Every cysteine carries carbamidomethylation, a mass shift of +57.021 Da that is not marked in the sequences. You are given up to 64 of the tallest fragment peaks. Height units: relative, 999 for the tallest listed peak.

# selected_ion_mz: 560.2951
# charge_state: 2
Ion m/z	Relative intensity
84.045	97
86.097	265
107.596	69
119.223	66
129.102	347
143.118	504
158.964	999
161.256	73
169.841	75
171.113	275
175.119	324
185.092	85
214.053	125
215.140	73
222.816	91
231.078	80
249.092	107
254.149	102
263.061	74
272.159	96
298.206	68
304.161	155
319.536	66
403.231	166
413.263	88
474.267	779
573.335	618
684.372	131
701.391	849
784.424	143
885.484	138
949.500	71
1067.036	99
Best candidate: GLTM(+15.99)QVAVER
Assignment confidence: near certain
Modifications: oxidation on M4
Elemental formula: C46H82N14O16S
Monoisotopic mass: 1118.5754 Da
Precursor error: +0.2 ppm
Intensity explained: 65%
Bonds covered: 8 of 9
Order not shown by the fragments: G1-L2
Ions assigned: imm(E-H2O) = 84.045; imm(L/I) = 86.097; a2 = 143.118; b2 = 171.113; y1 = 175.119; LT internal = 215.140; TM(+15.99)-H2O internal = 231.078; TM(+15.99) internal = 249.092; b3-H2O = 254.149; b3 = 272.159; y2 = 304.161; y3 = 403.231; y4 = 474.267; y5 = 573.335; y6-NH3 = 684.372; y6 = 701.391; y8-CH4SO = 885.484

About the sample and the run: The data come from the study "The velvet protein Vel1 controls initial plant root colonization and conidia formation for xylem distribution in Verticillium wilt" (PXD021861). Species: Verticillium dahliae JR2. Sample conditions: strain: JR2; material: mycelium; medium: potato dextrose medium; time: 72 h growth; extract: GFP-Trap affinity pull-down. Peptides were produced with trypsin as the protease. Data acquired on Q Exactive HF. Peaks come from MaxQuant's processed lists, in which most multiply charged fragments are given as 1+.